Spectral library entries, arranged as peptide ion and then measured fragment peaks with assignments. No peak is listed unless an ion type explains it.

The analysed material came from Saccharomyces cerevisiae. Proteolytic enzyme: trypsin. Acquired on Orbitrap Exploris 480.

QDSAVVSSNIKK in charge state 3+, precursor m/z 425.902
"101.0711","18" (a1)
"129.1022","59" (y1-H2O)
"130.0864","19" (y1-NH3)
"131.0817","7" (int(SA-CO))
"143.1184","9" (int(AV-CO))
"147.1127","32" (y1)
"159.0762","10" (int(SA))
"171.1130","29" (int(AV))
"171.1491","22" (int(VV-CO))
"199.1446","8" (int(VV))
"216.0988","6" (a2)
"227.0660","10" (b2-NH3)
"242.1866","6" (int(IK))
"244.0936","14" (b2)
"256.0938","17" (int(DSA-H2O))
"258.1457","12" (int(SAV))
"274.1039","8" (int(DSA))
"275.2078","20" (y2)
"289.1136","22" (int(SSN))
"314.0991","14" (b3-NH3)
"338.7049","21" (y6++)
"373.1727","7" (int(DSAV))
"384.1498","39" (b4-H2O)
"385.1351","26" (b4-NH3)
"388.2370","9" (y7++)
"388.2921","7" (y3)
"483.2191","36" (b5-H2O)
"501.2311","9" (b5)
"502.3361","11" (y4)
"589.3656","43" (y5)
"676.3991","100" (y6)
"775.4645","44" (y7)
Reliability: 99%